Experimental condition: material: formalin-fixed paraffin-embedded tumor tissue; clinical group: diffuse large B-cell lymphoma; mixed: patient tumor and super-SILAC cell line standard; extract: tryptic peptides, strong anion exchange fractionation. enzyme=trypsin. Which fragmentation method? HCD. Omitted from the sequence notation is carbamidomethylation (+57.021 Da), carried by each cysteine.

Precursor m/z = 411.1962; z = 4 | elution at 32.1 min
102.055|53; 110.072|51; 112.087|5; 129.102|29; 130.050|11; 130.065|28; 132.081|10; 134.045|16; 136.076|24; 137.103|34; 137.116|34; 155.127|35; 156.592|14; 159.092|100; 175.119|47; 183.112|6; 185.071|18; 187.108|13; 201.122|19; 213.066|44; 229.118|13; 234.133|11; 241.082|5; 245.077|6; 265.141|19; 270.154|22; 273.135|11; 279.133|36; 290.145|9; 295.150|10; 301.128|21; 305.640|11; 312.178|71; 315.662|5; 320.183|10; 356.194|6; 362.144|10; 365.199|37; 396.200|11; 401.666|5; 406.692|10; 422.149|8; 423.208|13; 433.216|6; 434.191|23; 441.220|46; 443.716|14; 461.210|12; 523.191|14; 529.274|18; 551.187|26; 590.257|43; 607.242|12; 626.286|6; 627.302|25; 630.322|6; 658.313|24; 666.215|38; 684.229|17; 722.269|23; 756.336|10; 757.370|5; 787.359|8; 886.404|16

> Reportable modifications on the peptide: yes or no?
Yes, it is modified: deamidation on Q10.

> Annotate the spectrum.
y1 +R = 175.12 | y2 +H = 312.18 | y2(2+) = 156.59 | y3 +Q[+0.9840] = 441.22 | y4 +W = 627.30 | y5 +E = 756.34 | b4 = 529.27 | b4(2+) = 265.14 | b5 +E = 658.31 | b6 +V = 757.37 | b7(2+) +E = 443.72 | y2-17 = 295.15 | y3-18 = 423.21 | y4-17(2+) = 305.64 | y6-18(2+) = 434.19 | a5 = 630.32 | prec-18(4+) = 406.69 | imm(E) = 102.06 | imm(H) = 110.07 | imm(R-17) = 112.09 | imm(W) = 159.09

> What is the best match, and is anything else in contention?
RKEDEVEEWQ[+0.9840]HR
Estimated probability: 99%

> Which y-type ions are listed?
y1, y2, y3, y4 and y5.

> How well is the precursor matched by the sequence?
Calculated m/z: 411.1959; error: +0.8 ppm.

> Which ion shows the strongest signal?
The ion imm(W) accounts for m/z 159.092: the immonium ion of tryptophan.

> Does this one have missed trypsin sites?
Yes, 2; the enzyme did not cut after R1 and K2.